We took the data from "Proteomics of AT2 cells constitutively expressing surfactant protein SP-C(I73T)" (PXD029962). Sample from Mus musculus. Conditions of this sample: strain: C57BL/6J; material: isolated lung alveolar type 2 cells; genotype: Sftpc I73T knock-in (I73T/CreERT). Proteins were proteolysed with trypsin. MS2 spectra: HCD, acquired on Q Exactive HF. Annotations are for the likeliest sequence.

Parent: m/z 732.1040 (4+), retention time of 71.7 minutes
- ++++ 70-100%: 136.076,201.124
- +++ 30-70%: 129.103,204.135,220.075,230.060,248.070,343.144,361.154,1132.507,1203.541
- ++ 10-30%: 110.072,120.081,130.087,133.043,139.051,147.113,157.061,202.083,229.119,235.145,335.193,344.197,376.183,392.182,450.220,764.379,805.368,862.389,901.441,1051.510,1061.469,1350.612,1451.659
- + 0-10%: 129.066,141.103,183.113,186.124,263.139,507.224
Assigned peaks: 147.113 (y1+ +K), 335.193 (y3+ +ST), 450.220 (y4+ +D), 764.379 (y7+ +SQV), 901.441 (y8+ +H), 1061.469 (y9+ +C[+57.0215]), 1132.507 (y10+ +A), 1203.541 (y11+ +A), 1350.612 (y12+ +F), 1451.659 (y13+ +T), 805.368 (y15++ +SA), 862.389 (y16++ +N), 129.103 (y1-H2O+), 130.087 (y1-NH3+), 343.144 (internal-C[+57.0215]SI-H2O), 361.154 (internal-C[+57.0215]SI), 110.072 (imm(H)), 120.081 (imm(F)), 133.043 (imm(C(cam)))
Proposed peptide: SWAQKKC[+57.0215]SIINSATFAAC[+57.0215]HSQVDSTK
Confidence in the match: fairly high
Competing matches: none
Formula: C124H197N37O41S2; Theoretical neutral mass: 2924.3909 Da; Intensity explained: 46%; Bonds covered: 12 of 25; Taxon: Mus musculus; Measured neutral mass: 2924.387 Da; Order not fixed by the main ion series: S1-I10, S12-A13, S20-V22, S24-T25